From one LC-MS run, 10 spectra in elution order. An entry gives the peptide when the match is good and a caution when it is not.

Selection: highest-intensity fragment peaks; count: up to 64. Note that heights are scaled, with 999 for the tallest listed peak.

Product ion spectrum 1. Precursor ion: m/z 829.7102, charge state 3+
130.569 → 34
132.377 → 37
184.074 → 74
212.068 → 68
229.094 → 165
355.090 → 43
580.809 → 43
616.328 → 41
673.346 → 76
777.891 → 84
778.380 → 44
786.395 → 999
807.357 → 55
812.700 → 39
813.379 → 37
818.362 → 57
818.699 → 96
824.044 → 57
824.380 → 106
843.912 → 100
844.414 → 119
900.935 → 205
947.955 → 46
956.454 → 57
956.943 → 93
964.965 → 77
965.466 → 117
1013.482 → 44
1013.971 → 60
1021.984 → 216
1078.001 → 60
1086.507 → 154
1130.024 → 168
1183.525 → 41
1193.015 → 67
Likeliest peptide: NNSENQNDPENAGSEGKEERLR
Chance of being right: 90%
Modified residues: none
Share of listed intensity explained: 78%
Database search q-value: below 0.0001
Source protein: NAD synthase (DEACI_2545, A0A8S0Y3A7)
Residues: 5-26
Taxon: Acididesulfobacillus acetoxydans
Residues the ladder does not order: P9-E10, G13-R22
Peak annotations: 580.809 -> y10++, 616.328 -> y11++, 673.346 -> y12++, 786.395 -> y14++, 843.912 -> y15++, 900.935 -> y16++, 964.965 -> y17++, 1021.984 -> y18++, 1086.507 -> y19++, 1130.024 -> y20++, 229.094 -> b2, 777.891 -> y14-NH3++, 956.454 -> y17-NH3++, 1013.482 -> y18-NH3++, 1078.001 -> y19-NH3++, 212.068 -> b2-NH3, 824.044 -> p-NH3+++, 824.380 -> p-NH3+++ 13C, 844.414 -> y15++ 13C, 965.466 -> y17++ 13C

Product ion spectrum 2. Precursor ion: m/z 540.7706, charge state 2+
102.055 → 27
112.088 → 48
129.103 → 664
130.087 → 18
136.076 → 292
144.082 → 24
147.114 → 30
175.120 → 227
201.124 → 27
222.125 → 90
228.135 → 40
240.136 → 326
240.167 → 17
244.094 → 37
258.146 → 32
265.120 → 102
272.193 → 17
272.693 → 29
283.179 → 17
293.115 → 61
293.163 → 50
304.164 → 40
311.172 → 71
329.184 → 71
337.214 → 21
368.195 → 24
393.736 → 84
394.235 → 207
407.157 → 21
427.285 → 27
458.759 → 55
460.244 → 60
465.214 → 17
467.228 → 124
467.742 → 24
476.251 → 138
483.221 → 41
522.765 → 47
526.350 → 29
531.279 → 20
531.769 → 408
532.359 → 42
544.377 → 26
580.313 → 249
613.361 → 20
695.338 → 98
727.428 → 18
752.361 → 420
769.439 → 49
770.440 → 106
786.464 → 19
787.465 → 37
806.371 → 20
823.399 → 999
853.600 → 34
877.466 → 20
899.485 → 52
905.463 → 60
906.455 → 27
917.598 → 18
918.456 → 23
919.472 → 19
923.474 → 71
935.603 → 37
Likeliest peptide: EKAGDLYER
Chance of being right: 99%
Modified residues: none
Share of listed intensity explained: 63%
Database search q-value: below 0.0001
Source protein: Nitrate reductase (DEACI_1356, A0A8S0VWC2)
Residues: 464-472
Taxon: Acididesulfobacillus acetoxydans
Residues the ladder does not order: none
Peak annotations: 175.120 -> y1, 304.164 -> y2, 467.228 -> y3, 580.313 -> y4, 695.338 -> y5, 752.361 -> y6, 823.399 -> y7, 476.251 -> y8++, 258.146 -> b2, 329.184 -> b3, 806.371 -> y7-NH3, 467.742 -> y8-NH3++, 240.136 -> b2-H2O, 311.172 -> b3-H2O, 368.195 -> b4-H2O, 483.221 -> b5-H2O, 102.055 -> a1, 531.769 -> p-H2O++, 244.094 -> int AGD, 265.120 -> int YE-CO, 293.115 -> int YE, 112.088 -> imm R-NH3, 136.076 -> imm Y

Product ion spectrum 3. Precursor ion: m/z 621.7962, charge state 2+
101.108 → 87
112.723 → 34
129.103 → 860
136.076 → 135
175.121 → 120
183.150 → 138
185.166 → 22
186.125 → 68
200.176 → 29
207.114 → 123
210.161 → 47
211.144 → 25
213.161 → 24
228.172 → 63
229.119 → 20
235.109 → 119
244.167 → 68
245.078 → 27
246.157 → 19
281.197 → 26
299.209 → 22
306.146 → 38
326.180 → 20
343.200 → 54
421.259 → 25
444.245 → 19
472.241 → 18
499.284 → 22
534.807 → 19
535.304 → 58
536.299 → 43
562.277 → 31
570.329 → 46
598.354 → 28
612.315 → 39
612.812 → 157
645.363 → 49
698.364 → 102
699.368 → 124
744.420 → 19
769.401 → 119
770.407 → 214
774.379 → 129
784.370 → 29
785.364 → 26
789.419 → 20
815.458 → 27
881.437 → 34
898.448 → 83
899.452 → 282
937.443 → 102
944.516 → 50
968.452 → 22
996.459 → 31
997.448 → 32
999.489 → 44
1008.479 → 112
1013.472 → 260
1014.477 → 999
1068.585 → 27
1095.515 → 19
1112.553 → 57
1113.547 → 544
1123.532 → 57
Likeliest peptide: AYAYGNDLEAR
Chance of being right: 90%
Modified residues: none
Share of listed intensity explained: 14%
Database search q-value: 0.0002
Source protein: Alcohol dehydrogenase (DEACI_1273, A0A8S0X475)
Residues: 239-249
Taxon: Acididesulfobacillus acetoxydans
Residues the ladder does not order: A1-Y2, G5-E9
Peak annotations: 175.121 -> y1, 246.157 -> y2, 774.379 -> y7, 937.443 -> y8, 1008.479 -> y9, 235.109 -> b2, 306.146 -> b3, 207.114 -> a2, 136.076 -> imm Y
Apparently also in the isolation window: KVDEAYNFVR, 2+, precursor 620.82. Ions: 228.172 -> b2, 343.200 -> b3, 421.259 -> y3, 472.241 -> b4, 535.304 -> y4, 698.364 -> y5, 769.401 -> y6, 898.448 -> y7, 1013.472 -> y8

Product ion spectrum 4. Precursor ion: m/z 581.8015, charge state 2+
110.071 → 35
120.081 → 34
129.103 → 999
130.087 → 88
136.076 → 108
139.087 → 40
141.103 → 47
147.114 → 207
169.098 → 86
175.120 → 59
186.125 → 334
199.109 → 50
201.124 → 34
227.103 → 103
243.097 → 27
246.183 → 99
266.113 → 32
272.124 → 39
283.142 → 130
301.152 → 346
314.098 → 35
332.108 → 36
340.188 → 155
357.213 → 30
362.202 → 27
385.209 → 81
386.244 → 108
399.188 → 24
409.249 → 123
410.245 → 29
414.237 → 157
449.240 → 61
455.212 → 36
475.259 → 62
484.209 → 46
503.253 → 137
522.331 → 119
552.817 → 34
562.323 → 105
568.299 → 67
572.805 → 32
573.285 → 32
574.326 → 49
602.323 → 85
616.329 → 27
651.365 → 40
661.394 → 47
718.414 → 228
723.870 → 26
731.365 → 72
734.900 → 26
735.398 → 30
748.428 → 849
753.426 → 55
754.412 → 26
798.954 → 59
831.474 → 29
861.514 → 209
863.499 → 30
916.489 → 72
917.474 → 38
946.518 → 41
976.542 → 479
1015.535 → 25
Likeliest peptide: ESDLGVLSSGAK
Chance of being right: 90%
Modified residues: none
Share of listed intensity explained: 29%
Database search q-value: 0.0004
Source protein: Molybdopterin oxidoreductase (DEACI_1719, A0A8S0Y3Z7)
Residues: 663-674
Taxon: Acididesulfobacillus acetoxydans
Residues the ladder does not order: E1-S2, S9-A11
Peak annotations: 147.114 -> y1, 362.202 -> y4, 449.240 -> y5, 562.323 -> y6, 661.394 -> y7, 718.414 -> y8, 946.518 -> y10, 332.108 -> b3, 129.103 -> y1-H2O, 130.087 -> y1-NH3, 201.124 -> y2-NH3, 1015.535 -> y11-H2O, 314.098 -> b3-H2O, 484.209 -> b5-H2O, 572.805 -> p-H2O++, 573.285 -> p-NH3++
Apparently also in the isolation window: GKDLPELYVK, 2+, precursor 581.33. Ions: 186.125 -> b2, 246.183 -> y2, 301.152 -> b3, 409.249 -> y3, 414.237 -> b4, 522.331 -> y4, 748.428 -> y6, 861.514 -> y7, 976.542 -> y8

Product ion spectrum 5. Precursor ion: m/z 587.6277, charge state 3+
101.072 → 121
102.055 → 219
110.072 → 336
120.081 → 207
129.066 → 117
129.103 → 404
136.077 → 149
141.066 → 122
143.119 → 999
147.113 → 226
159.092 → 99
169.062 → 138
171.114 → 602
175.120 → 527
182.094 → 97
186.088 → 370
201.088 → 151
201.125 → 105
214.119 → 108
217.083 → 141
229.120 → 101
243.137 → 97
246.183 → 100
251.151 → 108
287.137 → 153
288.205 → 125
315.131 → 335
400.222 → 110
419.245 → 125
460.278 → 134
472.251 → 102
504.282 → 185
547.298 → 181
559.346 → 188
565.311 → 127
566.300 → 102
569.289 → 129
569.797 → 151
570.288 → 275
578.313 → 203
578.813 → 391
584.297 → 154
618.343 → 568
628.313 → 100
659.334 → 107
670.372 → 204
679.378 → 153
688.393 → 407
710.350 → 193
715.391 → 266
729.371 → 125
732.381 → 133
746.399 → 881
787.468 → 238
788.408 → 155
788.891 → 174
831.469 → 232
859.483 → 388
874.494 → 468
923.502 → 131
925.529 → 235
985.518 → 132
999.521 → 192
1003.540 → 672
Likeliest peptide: GQGVSFMKDQVGWHGK
Chance of being right: 90%
Modified residues: none
Share of listed intensity explained: 15%
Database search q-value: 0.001
Source protein: 1-deoxy-D-xylulose-5-phosphate synthase (DEACI_0479, A0A8S0WIC9)
Residues: 240-255
Taxon: Acididesulfobacillus acetoxydans
Residues the ladder does not order: G1-Q2, G3-V4, S5-V11, G12-G15
Peak annotations: 147.113 -> y1, 584.297 -> y5, 710.350 -> y12++, 186.088 -> b2, 129.103 -> y1-H2O, 169.062 -> b2-NH3, 101.072 -> imm Q, 110.072 -> imm H, 120.081 -> imm F, 159.092 -> imm W
Apparently also in the isolation window: GGAEIQAQMLR, 2+, precursor 587.31. Ions: 175.120 -> y1, 288.205 -> y2, 315.131 -> b4, 419.245 -> y3, 547.298 -> y4, 618.343 -> y5, 746.399 -> y6, 859.483 -> y7

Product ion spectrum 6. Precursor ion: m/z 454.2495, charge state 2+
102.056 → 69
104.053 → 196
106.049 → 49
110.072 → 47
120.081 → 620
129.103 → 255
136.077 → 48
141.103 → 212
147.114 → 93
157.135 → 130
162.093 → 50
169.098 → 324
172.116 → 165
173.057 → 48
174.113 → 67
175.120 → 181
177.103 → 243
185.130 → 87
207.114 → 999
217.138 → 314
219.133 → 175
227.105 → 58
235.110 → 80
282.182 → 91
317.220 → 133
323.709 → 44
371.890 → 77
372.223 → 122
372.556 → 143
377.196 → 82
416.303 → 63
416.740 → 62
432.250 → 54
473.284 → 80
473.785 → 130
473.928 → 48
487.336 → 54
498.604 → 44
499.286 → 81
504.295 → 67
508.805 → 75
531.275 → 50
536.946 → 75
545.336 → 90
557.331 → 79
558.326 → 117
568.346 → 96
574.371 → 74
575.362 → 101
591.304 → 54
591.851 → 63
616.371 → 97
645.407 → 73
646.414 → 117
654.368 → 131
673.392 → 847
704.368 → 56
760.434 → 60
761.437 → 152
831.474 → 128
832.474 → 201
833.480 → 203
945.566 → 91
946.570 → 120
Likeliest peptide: SFGALDGLK
Chance of being right: 99%
Modified residues: none
Share of listed intensity explained: 36%
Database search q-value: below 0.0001
Source protein: Uroporphyrinogen decarboxylase (DEACI_3311, A0A8S0WHE5)
Residues: 140-148
Taxon: Acididesulfobacillus acetoxydans
Residues the ladder does not order: S1-F2, G7-L8
Peak annotations: 147.114 -> y1, 317.220 -> y3, 432.250 -> y4, 545.336 -> y5, 616.371 -> y6, 673.392 -> y7, 235.110 -> b2, 129.103 -> y1-H2O, 207.114 -> a2, 120.081 -> imm F
Apparently also in the isolation window: MLPALADASALKR, 3+, precursor 452.93. Ions: 175.120 -> y1, 416.303 -> y3, 487.336 -> y4, 574.371 -> y5, 645.407 -> y6, 760.434 -> y7, 831.474 -> y8

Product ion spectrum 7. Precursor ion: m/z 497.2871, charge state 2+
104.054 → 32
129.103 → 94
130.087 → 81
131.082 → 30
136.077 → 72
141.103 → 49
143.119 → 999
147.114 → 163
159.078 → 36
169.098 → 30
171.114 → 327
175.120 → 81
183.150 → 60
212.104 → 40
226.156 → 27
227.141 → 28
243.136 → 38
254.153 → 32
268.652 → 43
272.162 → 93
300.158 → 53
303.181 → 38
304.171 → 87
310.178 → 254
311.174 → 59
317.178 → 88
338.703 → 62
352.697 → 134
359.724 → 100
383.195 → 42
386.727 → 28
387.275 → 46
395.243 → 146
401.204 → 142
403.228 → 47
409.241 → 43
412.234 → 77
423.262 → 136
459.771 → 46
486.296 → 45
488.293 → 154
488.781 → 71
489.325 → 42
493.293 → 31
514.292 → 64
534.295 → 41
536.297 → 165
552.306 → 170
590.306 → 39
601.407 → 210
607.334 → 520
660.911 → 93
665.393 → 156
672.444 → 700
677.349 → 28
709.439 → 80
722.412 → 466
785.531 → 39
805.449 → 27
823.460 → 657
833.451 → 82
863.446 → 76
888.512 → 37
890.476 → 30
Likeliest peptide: GLTGLEIYK
Chance of being right: 99%
Modified residues: none
Share of listed intensity explained: 54%
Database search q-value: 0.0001
Source protein: CO dehydrogenase/acetyl-CoA synthase delta subunit, TIM barrel (DEACI_1303, A0A8S0VXF1)
Residues: 2-10
Taxon: Acididesulfobacillus acetoxydans
Residues the ladder does not order: G1-L2
Peak annotations: 147.114 -> y1, 310.178 -> y2, 423.262 -> y3, 552.306 -> y4, 665.393 -> y5, 722.412 -> y6, 823.460 -> y7, 412.234 -> y7++, 171.114 -> b2, 272.162 -> b3, 129.103 -> y1-H2O, 130.087 -> y1-NH3, 534.295 -> y4-H2O, 805.449 -> y7-H2O, 403.228 -> y7-H2O++, 459.771 -> y8-H2O++, 254.153 -> b3-H2O, 311.174 -> b4-H2O, 143.119 -> a2, 131.082 -> int TG-CO, 159.078 -> int TG, 243.136 -> int LE, 300.158 -> int GLE, 401.204 -> int TGLE, 136.077 -> imm Y
Apparently also in the isolation window: APARPNPIALTLVR, 3+, precursor 496.97. Ions: 169.098 -> b2, 175.120 -> y1, 387.275 -> y3, 493.293 -> b5, 601.407 -> y5, 607.334 -> b6, 672.444 -> y6, 785.531 -> y7, 888.512 -> b9

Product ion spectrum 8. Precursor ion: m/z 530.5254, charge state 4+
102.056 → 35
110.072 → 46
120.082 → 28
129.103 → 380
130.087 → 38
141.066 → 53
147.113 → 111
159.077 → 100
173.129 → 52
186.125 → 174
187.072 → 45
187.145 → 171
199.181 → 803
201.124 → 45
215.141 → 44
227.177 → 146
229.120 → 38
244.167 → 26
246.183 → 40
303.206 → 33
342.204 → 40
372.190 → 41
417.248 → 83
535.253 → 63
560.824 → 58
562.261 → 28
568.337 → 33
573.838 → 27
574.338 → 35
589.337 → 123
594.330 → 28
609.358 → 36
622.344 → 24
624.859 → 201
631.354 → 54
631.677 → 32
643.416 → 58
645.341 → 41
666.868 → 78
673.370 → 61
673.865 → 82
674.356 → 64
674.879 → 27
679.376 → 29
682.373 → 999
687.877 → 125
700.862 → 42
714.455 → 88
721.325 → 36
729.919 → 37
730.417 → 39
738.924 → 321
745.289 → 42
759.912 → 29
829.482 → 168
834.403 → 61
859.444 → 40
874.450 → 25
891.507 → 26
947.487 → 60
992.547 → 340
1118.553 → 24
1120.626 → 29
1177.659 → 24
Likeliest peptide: GEGKEEDLDTLEHLAHVVK
Chance of being right: 90%
Modified residues: none
Share of listed intensity explained: 17%
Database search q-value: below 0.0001
Source protein: NADH:ubiquinone reductase (H+-translocating) (DEACI_0615, A0A8S0WF70)
Residues: 535-553
Taxon: Acididesulfobacillus acetoxydans
Residues the ladder does not order: G1-E2, G3-K4, E5-L8, T10-H16
Peak annotations: 147.113 -> y1, 246.183 -> y2, 173.129 -> y3++, 573.838 -> y10++, 631.354 -> y11++, 874.450 -> y15++, 187.072 -> b2, 372.190 -> b4, 129.103 -> y1-H2O, 130.087 -> y1-NH3, 622.344 -> y11-H2O++, 679.376 -> y12-NH3++, 159.077 -> a2, 102.056 -> imm E, 110.072 -> imm H, 574.338 -> y10++ 13C
Apparently also in the isolation window: LIDAGKYDAIINGVK, 3+, precursor 530.64. Ions: 227.177 -> b2, 303.206 -> y3, 342.204 -> b3, 417.248 -> y4, 643.416 -> y6, 714.455 -> y7, 829.482 -> y8, 947.487 -> b9, 992.547 -> y9, 1177.659 -> y11

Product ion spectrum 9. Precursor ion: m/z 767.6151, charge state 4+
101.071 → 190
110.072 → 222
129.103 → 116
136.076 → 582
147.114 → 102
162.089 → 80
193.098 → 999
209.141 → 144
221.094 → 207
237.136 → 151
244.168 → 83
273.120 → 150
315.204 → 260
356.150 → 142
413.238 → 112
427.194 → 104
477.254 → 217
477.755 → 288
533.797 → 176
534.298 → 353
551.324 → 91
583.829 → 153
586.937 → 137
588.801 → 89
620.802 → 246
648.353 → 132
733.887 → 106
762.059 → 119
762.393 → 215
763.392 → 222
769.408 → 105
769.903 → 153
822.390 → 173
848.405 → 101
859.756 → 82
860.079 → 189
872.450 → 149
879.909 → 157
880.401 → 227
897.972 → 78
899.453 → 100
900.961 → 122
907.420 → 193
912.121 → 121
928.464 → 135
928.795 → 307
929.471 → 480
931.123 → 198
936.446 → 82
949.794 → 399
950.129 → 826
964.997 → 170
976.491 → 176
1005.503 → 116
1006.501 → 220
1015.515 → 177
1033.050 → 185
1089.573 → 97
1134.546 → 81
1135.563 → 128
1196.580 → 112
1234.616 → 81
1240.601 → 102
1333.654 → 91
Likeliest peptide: GYGGGVIGRYTDLPEEYPHVAEFHTM[+15.9949]R
Chance of being right: 60%
Peak annotations: 907.420 -> y7, 1006.501 -> y8, 1240.601 -> y10, 620.802 -> y10++, 879.909 -> y14++, 586.937 -> y14+++, 936.446 -> y15++, 859.756 -> y21+++, 949.794 -> y25+++, 221.094 -> b2, 1196.580 -> b12, 588.801 -> y10-CH4SO++, 193.098 -> a2, 356.150 -> int PEE, 110.072 -> imm H, 136.076 -> imm Y, 950.129 -> y25+++ 13C
Apparently also in the isolation window: SGQTAGGPITVTFWHSM[+15.9949]GGVPAK, 3+, precursor 768.05. Ions: 147.114 -> y1, 273.120 -> b3, 315.204 -> y3, 762.393 -> y8, 899.453 -> y9, 1333.654 -> y12

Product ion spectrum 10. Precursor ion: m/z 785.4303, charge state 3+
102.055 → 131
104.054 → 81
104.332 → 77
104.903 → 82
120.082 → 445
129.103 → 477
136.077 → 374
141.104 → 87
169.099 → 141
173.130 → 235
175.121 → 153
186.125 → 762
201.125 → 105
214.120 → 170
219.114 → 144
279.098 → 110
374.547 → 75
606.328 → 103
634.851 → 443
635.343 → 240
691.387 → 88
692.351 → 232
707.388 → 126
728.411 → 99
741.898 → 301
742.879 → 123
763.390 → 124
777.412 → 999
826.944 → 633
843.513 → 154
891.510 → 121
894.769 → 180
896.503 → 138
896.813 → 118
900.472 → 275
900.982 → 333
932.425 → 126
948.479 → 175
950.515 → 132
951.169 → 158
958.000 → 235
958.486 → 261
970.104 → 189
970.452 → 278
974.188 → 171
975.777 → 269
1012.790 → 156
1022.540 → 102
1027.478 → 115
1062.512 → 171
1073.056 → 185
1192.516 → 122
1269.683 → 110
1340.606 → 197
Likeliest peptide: SKGKETALTAETFVLATGGFLGR
Chance of being right: 90%
Modified residues: none
Share of listed intensity explained: 16%
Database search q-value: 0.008
Source protein: Glycerol-3-phosphate dehydrogenase (DEACI_1302, A0A8S0W7E1)
Residues: 279-301
Taxon: Acididesulfobacillus acetoxydans
Residues the ladder does not order: S1-K4, E5-A7, L8-V14, L15-A16, G18-G22
Peak annotations: 175.121 -> y1, 606.328 -> y6, 707.388 -> y7, 891.510 -> y9, 826.944 -> y16++, 201.125 -> b4++, 102.055 -> imm E, 120.082 -> imm F

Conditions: The sample was obtained from Acididesulfobacillus acetoxydans. Sample details: strain: DSM 29876; material: cells; medium: anoxic basal medium with glycerol and yeast extract; time: mid-exponential phase; treatment: nitrate as electron acceptor (20 mM nitrate). Protease for the digest: trypsin. Mass spectrometer: Orbitrap Exploris 480. Fragmentation method: HCD.